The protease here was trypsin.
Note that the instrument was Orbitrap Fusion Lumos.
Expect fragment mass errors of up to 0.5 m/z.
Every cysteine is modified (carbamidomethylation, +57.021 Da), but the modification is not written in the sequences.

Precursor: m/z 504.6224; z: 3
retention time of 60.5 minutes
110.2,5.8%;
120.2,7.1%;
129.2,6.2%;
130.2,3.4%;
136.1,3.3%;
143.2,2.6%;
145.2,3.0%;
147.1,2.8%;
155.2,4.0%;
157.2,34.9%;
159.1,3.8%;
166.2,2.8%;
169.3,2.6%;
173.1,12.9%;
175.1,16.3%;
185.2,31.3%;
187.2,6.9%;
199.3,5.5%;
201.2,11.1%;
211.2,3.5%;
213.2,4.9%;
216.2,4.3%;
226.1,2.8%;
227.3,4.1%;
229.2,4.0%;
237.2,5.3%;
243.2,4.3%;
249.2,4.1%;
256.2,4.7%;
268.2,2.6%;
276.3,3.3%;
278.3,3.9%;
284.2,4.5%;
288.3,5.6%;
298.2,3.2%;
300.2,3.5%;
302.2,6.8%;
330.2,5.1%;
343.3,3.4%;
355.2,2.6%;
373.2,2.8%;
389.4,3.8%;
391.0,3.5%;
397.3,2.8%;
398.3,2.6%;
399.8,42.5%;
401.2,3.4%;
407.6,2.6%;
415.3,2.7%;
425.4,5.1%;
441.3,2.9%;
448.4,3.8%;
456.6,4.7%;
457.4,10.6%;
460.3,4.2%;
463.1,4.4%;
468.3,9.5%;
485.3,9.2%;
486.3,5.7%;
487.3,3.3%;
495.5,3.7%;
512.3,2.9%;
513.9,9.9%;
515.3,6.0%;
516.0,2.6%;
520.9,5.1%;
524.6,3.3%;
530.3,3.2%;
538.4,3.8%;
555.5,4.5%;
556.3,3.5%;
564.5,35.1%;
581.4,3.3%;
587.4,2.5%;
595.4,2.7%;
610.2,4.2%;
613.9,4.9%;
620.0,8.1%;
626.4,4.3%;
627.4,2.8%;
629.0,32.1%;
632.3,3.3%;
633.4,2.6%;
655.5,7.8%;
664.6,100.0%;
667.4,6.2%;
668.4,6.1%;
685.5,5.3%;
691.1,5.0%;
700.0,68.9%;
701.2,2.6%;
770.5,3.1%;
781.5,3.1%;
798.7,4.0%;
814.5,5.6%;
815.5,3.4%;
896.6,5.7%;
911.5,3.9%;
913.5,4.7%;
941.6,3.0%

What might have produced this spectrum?
LAAETIDISLPGRR 99%

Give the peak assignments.
157.2: a2 or y1-H2O; 175.1: y1; 185.2: b2; 256.2: b3; 399.8: y7^2; 457.4: y8^2; 468.3: b5-H2O or y4-NH3; 485.3: y4; 513.9: y9^2; 564.5: y10^2; 620.0: y11-H2O^2; 629.0: y11^2; 664.6: y12^2; 685.5: y6; 700.0: y13^2; 913.5: y8

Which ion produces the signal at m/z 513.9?
The peak at m/z 513.9 belongs to y9^2, i.e. the last 9 residues (IDISLPGRR), charge 2+.

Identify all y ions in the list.
y1, y4, y6, y7, y8, y9, y10, y11, y12 and y13.

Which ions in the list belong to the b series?
b2 and b3.